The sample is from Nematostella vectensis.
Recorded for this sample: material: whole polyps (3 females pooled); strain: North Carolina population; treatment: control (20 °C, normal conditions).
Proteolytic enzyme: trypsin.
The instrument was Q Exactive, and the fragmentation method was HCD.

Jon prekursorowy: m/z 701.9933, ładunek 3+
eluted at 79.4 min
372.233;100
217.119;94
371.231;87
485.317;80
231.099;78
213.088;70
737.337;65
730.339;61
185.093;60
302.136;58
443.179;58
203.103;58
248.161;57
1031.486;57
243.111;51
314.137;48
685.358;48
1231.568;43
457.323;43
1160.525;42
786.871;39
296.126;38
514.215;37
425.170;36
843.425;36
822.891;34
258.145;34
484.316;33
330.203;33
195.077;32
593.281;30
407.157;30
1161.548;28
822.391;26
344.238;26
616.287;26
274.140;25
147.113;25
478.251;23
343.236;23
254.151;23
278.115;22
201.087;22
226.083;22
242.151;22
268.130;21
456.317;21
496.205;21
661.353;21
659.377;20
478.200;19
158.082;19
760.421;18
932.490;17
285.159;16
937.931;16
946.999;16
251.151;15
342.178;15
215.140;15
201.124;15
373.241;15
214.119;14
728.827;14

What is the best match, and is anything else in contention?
{"ETTEAVNQAEGMIHDTETK": "99%"}

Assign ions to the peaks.
m/z 147.113: y1
m/z 248.161: y2
m/z 478.251: y4
m/z 593.281: y5
m/z 730.339: y6
m/z 843.425: y7
m/z 1031.486: y9
m/z 1160.525: y10
m/z 1231.568: y11
m/z 616.287: y11^2+
m/z 737.337: y13^2+
m/z 786.871: y14^2+
m/z 822.391: y15^2+
m/z 231.099: b2
m/z 728.827: y13-NH3^2+
m/z 213.088: b2-H2O
m/z 314.137: b3-H2O
m/z 443.179: b4-H2O
m/z 514.215: b5-H2O
m/z 203.103: a2
m/z 285.159: AVN internal
m/z 302.136: TEA internal
m/z 342.178: VNQ internal
m/z 822.891: y15^2+ iso1

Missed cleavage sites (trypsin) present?
None present.

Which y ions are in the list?
y1, y2, y4, y5, y6, y7, y9, y10, y11, y13, y14 and y15.

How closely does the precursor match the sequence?
The calculated m/z equals 701.9882; accordingly, the error equals +7.3 ppm.